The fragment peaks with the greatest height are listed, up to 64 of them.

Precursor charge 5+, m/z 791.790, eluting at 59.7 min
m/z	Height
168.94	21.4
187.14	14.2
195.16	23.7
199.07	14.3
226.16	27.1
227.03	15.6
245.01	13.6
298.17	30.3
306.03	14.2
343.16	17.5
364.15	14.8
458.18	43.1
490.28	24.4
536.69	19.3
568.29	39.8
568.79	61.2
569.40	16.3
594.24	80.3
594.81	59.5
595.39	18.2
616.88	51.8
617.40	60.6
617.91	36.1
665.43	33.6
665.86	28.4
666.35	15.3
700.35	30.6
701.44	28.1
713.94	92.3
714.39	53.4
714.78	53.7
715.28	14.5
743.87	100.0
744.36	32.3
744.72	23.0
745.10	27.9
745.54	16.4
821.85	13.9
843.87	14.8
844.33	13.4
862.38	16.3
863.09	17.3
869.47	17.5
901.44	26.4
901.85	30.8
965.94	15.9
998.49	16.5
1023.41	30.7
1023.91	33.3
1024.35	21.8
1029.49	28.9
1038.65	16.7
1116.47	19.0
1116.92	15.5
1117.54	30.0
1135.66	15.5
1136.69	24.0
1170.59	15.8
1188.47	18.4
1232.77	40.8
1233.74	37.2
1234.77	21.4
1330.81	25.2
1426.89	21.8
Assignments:
343.16	b(3)
458.18	b(4)
490.28	y(4)
536.69	b(9)^2
568.29	y(10)^2
594.24	b(10)^2
616.88	y(11)^2
665.43	y(12)^2
700.35	y(6)
713.94	y(13)^2
743.87	b(13)^2
843.87	b(15)^2 or b(23)^3
862.38	y(24)^3 or y(16)^2
901.85	b(16)^2
965.94	b(17)^2
1023.91	b(18)^2
1038.65	y(9)
1116.47	b(20)^2
1117.54	y(31)^3 or y(10)-H2O
1135.66	y(10)
1170.59	b(10)-NH3
1188.47	b(33)^3
1232.77	y(11)
1233.74	y(11) iso1
1426.89	y(13)
Likeliest peptide: RADDFPVRDDPSDVTDEDEGPAEPPPPPKLPLPAFR (0.99)
Monoisotopic mass: 3953.9072 Da
Share of listed intensity explained: 46%
Bonds covered: 17 of 35
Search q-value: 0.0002
Protein match: Rab-like protein 6 (RABL6, Q3YEC7)
Position in protein: 585-620
Species: Homo sapiens
Measured neutral mass: 3953.914 Da

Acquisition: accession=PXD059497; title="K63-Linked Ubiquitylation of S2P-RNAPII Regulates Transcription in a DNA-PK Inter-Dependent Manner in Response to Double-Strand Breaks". The sample comes from Homo sapiens. Experimental condition: strain: U2OS; material: cell lysate immunoprecipitate; treatment: neocarzinostatin; time: 2 h; antibody: S2P-RNAPII; extract: immunoprecipitation, on-bead digestion. The digesting enzyme was trypsin. Tandem mass spectra were obtained on Orbitrap Fusion Lumos by means of HCD fragmentation. The fragment scans are low resolution (about ±0.5 m/z).